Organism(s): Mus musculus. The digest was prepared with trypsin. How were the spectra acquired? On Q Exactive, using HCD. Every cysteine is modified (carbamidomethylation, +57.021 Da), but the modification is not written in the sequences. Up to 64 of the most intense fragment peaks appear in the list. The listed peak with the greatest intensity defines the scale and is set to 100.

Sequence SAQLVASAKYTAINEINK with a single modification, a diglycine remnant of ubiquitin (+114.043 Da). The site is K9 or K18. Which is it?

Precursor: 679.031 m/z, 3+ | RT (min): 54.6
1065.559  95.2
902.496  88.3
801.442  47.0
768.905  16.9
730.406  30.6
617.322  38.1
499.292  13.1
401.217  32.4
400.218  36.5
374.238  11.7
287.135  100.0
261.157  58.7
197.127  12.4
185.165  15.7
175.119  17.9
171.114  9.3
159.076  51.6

Modification site K9, peptide SAQLVASAK(gg)YTAINEINK. Putting the modification on K9 matches y7 at 801.442, y8 at 902.496 and y9 at 1065.559; putting it on K18 does not.

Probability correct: 0.99
Labelled peaks: y2 at 261.157 | y3 at 374.238 | y5 at 617.322 | y6 at 730.406 | y7 at 801.442 | y8 at 902.496 | y9 at 1065.559 | y13++ at 768.905 | b2 at 159.076 | b3 at 287.135 | b4 at 400.218 | b5 at 499.292 | internal-VA at 171.114 | internal-SAK(gg) at 401.217